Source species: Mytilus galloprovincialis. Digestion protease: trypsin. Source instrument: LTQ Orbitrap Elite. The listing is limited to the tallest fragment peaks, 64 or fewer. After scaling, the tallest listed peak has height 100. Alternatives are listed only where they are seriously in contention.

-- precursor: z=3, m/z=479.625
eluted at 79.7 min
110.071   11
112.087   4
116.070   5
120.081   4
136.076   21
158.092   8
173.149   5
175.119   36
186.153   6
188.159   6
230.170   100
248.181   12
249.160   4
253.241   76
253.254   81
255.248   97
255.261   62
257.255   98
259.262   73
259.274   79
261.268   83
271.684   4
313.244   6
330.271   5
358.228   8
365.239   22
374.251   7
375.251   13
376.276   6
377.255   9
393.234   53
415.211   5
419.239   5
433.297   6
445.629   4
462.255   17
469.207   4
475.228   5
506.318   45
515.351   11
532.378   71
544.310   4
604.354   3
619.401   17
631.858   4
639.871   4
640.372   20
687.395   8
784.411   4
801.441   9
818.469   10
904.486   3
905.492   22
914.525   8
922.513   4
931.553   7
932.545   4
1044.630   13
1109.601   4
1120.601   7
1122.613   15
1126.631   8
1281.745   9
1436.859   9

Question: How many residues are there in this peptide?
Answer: 8 residues long.

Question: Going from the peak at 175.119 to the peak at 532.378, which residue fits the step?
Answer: The residue mass of lysine (K) with a TMT 6/10/11-plex tag is 357.258, which matches the gap of 357.259.

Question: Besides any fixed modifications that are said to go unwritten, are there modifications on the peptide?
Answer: Yes, it has a TMT 6/10/11-plex tag on the N-terminus and a TMT 6/10/11-plex tag on K7.

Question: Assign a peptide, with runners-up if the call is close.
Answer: [TMT6plex]-YILNGDK[TMT6plex]R - 0.99

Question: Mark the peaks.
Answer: 112.087 is immonium R-NH3, 136.076 is immonium Y, 158.092 is y1-NH3+, 175.119 is y1+, 230.170 is tag ion, 365.239 is a1+, 393.234 is b1+, 506.318 is b2+, 515.351 is y2-NH3+, 532.378 is y2+, 619.401 is b3+, 687.395 is y4-NH3+, 801.441 is y5-NH3+, 818.469 is y5+, 905.492 is b6+, 914.525 is y6-NH3+, 931.553 is y6+, 1044.630 is y7+, 1436.859 is parent+

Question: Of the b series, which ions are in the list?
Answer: b1, b2, b3 and b6.